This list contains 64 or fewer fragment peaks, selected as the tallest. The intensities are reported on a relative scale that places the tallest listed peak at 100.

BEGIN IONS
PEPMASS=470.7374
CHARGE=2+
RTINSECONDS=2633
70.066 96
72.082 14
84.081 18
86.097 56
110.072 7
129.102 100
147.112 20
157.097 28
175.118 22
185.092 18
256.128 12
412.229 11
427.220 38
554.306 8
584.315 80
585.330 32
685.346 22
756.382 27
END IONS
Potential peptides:
- SPAMEHLR	99%
Modifications: none
Matched intensity: 55%
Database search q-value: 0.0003
Source protein: C4-dicarboxylate transport transcriptional regulatory protein (dctD-II, Q88NY7)
Measured neutral mass: 939.460 Da
Order taken from the database: E5-L7
Identified fragments:
70.066 → Imm-P
86.097 → Imm-L/I
427.220 → y7 2+
157.097 → a2
756.382 → y6
175.118 → y1
685.346 → y5
185.092 → b2
256.128 → b3
554.306 → y4
110.072 → Imm-H

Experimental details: Organism(s): Pseudomonas putida KT2440. Sample conditions: strain: PaW85 (KT2440 isogenic); material: whole cells; genotype: rluA deletion; medium: M9 glucose + casamino acids; time: mid-log phase. Proteolysis: trypsin. The measurements were made on LTQ Orbitrap XL.